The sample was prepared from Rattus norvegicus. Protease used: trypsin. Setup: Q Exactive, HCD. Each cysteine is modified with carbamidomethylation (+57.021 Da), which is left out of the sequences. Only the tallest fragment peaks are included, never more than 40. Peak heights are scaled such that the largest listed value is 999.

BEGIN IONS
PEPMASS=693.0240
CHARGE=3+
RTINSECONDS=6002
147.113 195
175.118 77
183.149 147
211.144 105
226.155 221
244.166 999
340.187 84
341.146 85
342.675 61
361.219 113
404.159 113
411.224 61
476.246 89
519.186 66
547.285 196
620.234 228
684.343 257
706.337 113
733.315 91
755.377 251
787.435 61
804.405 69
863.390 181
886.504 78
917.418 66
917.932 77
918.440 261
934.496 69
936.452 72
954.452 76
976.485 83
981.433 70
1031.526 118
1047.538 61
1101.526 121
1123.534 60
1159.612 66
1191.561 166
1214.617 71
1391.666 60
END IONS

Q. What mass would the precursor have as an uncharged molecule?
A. Take the m/z, subtract 1.00728, multiply what remains by 3, and you get 2076.050 Da.

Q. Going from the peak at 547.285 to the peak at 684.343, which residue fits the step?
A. Gap 137.058: histidine (H), residue mass 137.059.

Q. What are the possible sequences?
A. KPLEAFTVCLYAHADVSR
Confidence in the match: near certain

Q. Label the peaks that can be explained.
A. y1 = 175.118 | b2 = 226.155 | internal-PLE = 340.187 | y6²⁺ = 342.675 | y3 = 361.219 | internal-PLEA = 411.224 | y4 = 476.246 | y5 = 547.285 | y6 = 684.343 | y7 = 755.377 | b7 = 787.435 | b8 = 886.504 | y8 = 918.440 | y9 = 1031.526 | b10 = 1159.612 | y10 = 1191.561 | y12 = 1391.666
Probably co-isolated: KIGDEYFTFITDCKDPK (3+), giving y1 = 147.113 | y2 = 244.166 | b6 = 706.337 | y7 = 863.390 | b8 = 954.452 | b9 = 1101.526 | b10 = 1214.617